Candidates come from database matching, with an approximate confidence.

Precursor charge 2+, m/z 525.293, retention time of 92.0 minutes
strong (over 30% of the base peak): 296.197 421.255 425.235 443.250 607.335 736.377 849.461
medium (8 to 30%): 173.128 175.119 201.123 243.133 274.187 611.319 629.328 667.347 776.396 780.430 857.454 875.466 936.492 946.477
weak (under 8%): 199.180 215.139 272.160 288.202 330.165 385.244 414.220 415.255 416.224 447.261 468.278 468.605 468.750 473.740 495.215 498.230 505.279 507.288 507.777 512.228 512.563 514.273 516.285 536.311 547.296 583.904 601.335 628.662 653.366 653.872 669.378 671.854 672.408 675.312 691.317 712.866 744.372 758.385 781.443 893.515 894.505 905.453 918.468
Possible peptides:
- LSLQ(+0.98)WFVR (prob. 99%)
PTMs: deamidation on Q4
Matched intensity: 82%
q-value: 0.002
Peak labels:
173.13  a(2)+
175.12  y(1)+
201.12  b(2)+
215.14  int. LQ(+0.98)-CO
243.13  int. LQ(+0.98)
274.19  y(2)+
296.20  b(3)-H2O+
330.17  int. SLQ(+0.98)
415.26  a(4)+
421.26  y(3)+
425.24  y(6)++
443.25  b(4)+
468.75  y(7)++
516.29  precursor-H2O++
601.34  a(5)+
607.34  y(4)+
611.32  b(5)-H2O+
629.33  b(5)+
736.38  y(5)+
758.39  b(6)-H2O+
776.40  b(6)+
849.46  y(6)+
857.45  b(7)-H2O+
875.47  b(7)+
936.49  y(7)+

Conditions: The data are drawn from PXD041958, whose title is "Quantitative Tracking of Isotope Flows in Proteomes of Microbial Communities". The study develops a proteomic stable isotope probing method that identifies and quantifies 15N incorporation into thousands of proteins from microbial community samples. It was validated with acid mine drainage biofilm standards of known 15N enrichment and then used to follow 15N flow from established into regrowing biofilms over time. These runs are repeat injections of one dynamic SIP sample at the first time point. Experimental condition: organism: acid mine drainage microbial community; material: biofilm; time: time point 0; setting: laboratory bioreactor, 40 °C, aerobic. Digestion protease: trypsin. The spectra come from LTQ Orbitrap Velos, and fragmentation was by CID.